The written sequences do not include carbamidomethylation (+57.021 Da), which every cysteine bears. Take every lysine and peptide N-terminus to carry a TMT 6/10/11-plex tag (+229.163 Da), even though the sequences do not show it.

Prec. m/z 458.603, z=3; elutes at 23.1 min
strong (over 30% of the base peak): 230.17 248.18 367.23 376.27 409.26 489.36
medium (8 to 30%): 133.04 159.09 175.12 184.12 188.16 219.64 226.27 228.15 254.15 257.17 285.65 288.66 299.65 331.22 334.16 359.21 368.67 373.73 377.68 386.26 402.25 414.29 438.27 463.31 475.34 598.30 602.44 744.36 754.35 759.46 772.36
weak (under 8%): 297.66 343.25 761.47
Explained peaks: y1 +K 376.27; y2 +I 489.36; y3 +I 602.44; b1 +H 367.23; b1^2 184.12; b2 +A 438.27; b2^2 219.64; b3^2 +C 299.65; b5 +SS 772.36; b4-18^2 334.16; b5-18 754.35; b5-18^2 377.68; a5 744.36; imm(C(cam)) 133.04; cleaved tag 230.17
Leading candidate: HACSSIIK
ID confidence: 0.99
PTMs: only the fixed ones; Calculated monoisotopic mass: 1372.7903 Da; Bond coverage: 6 of 7; Residues the ladder does not order: none

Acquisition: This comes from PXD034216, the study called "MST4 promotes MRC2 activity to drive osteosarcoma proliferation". The biological source of the sample is Homo sapiens. Experimental condition: strain: SaOS-2; material: osteosarcoma cells; tmt mix: MST4 overexpression and empty vector control, three replicates each. The proteins were cleaved with trypsin. Spectra from Orbitrap Fusion, fragmentation method HCD.